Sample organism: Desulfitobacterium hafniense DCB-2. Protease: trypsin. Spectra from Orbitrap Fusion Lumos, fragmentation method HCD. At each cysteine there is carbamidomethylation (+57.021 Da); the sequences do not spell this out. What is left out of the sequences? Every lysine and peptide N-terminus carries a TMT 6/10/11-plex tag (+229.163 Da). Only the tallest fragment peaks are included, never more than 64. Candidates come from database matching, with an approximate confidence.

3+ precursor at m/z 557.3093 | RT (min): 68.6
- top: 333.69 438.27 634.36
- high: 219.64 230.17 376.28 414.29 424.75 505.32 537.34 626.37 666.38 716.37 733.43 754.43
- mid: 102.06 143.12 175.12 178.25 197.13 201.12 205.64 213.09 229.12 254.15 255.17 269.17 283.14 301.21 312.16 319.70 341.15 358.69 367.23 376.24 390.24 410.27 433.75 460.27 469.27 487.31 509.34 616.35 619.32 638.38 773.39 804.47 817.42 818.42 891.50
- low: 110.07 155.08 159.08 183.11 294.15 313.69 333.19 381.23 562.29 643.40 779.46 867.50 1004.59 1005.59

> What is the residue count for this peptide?
14 residues long.

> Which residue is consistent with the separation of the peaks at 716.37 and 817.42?
The distance between the peaks is 101.05, which fits the residue mass of threonine (T), 101.05.

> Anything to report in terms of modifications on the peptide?
Modifications to report: none.

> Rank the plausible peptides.
ALPDQVTPGQTSAR
Estimated confidence: very high

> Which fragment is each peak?
716.37 = y7, 414.29 = b2, 230.17 = cleaved tag, 626.37 = b4, 754.43 = b5, 301.21 = b1, 619.32 = y6, 175.12 = y1, 817.42 = y8, 358.69 = y7^2, 341.15 = int PDQ, 283.14 = int PGQ, 562.29 = y5, 333.19 = y3

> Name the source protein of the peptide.
Uncharacterized protein (Dhaf_2558, B8FV76), residues 316 to 329.